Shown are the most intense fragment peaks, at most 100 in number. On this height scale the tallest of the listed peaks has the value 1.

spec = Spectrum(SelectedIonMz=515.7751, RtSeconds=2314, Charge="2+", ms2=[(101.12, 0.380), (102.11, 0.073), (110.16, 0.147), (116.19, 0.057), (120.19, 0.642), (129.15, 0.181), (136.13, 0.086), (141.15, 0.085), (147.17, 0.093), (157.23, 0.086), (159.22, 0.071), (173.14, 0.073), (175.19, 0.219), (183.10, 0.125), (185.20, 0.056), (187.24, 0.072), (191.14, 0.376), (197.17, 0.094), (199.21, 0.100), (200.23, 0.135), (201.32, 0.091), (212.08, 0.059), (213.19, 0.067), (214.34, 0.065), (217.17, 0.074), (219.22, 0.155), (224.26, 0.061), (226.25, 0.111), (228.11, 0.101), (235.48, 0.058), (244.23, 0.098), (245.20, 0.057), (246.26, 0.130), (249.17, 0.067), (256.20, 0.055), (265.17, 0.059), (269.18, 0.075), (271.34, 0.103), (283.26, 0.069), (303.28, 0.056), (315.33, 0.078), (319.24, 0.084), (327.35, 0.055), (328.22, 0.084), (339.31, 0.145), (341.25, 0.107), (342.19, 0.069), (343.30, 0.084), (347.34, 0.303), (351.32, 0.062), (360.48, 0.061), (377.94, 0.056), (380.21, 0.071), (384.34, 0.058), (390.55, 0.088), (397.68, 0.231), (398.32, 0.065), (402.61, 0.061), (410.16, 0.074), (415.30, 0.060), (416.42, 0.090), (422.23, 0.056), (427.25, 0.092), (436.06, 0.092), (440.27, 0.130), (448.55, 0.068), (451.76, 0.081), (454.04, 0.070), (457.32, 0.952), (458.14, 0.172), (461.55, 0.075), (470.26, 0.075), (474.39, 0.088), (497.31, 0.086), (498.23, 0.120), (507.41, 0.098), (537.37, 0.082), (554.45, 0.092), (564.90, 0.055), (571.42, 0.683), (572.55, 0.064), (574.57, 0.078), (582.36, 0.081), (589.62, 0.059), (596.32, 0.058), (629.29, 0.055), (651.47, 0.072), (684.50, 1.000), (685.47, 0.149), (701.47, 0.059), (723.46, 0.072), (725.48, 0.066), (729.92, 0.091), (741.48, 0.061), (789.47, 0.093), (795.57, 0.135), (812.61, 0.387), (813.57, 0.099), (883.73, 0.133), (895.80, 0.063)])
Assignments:
y1 175.19
y2 246.26
y4 457.32
y5 571.42
y6 684.50
y7 812.61
y8 883.73
b2 219.22
b3 347.34
y1-H2O 157.23
y7-NH3 795.57
a2 191.14
a3 319.24
y4 M+1 458.14
y5 M+1 572.55
y6 M+1 685.47
y7 M+1 813.57
Ranking:
* FAQLNPNAR	0.99
Modified residues: none; Bonds covered: 7 of 8; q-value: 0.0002; Protein: Ornithine aminotransferase, putative (DR_1415, Q9RUH1); Residues: 472-480; Observed mass: 1029.536 Da

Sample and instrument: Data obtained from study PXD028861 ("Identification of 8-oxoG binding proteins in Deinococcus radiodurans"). Species: Deinococcus radiodurans R1 = ATCC 13939 = DSM 20539. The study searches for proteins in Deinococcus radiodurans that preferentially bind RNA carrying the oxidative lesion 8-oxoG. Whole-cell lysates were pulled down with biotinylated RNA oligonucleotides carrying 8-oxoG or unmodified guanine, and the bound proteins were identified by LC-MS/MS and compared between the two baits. Sample conditions: strain: R1 (ATCC 13939); material: whole-cell lysate; genotype: wild type; treatment: 8-oxoG-modified RNA bait; medium: TGY; time: harvested at OD600 0.8; extract: RNA affinity pull-down eluate. The peptides result from digestion with trypsin. Peptide fragmentation: HCD. MS2 resolution: low (0.5 m/z tolerance).